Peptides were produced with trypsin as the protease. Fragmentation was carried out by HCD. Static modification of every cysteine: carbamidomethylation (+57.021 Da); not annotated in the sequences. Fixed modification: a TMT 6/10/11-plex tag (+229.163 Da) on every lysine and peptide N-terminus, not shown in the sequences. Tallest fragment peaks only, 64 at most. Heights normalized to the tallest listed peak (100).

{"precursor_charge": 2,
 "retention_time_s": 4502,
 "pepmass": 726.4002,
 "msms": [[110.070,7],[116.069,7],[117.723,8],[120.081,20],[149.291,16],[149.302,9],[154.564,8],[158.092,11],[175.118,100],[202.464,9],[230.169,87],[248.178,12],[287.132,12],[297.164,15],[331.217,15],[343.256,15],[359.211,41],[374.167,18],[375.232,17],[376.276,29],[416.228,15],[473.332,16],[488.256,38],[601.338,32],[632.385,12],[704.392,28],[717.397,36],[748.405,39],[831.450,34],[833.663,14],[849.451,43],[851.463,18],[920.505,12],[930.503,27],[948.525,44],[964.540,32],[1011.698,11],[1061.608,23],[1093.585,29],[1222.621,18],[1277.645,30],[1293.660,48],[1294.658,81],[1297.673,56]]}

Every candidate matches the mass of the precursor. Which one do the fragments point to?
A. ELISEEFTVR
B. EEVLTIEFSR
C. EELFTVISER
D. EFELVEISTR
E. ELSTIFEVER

It is C, EELFTVISER. Compare the matched b and y ions: 5 for A, 5 for B, 12 for C, 5 for D and 3 for E.

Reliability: very strong, 99%
Peak identities: 120.081 [immonium F], 158.092 [y1-17], 175.118 [y1], 230.169 [intact tag], 287.132 [y2-17], 331.217 [a1], 359.211 [b1], 374.167 [y3-17], 488.256 [b2], 601.338 [b3], 704.392 [y6], 717.397 [precursor-18^2], 748.405 [b4], 831.450 [b5-18], 849.451 [b5], 851.463 [y7], 930.503 [b6-18], 948.525 [b6], 964.540 [y8], 1061.608 [b7], 1093.585 [y9]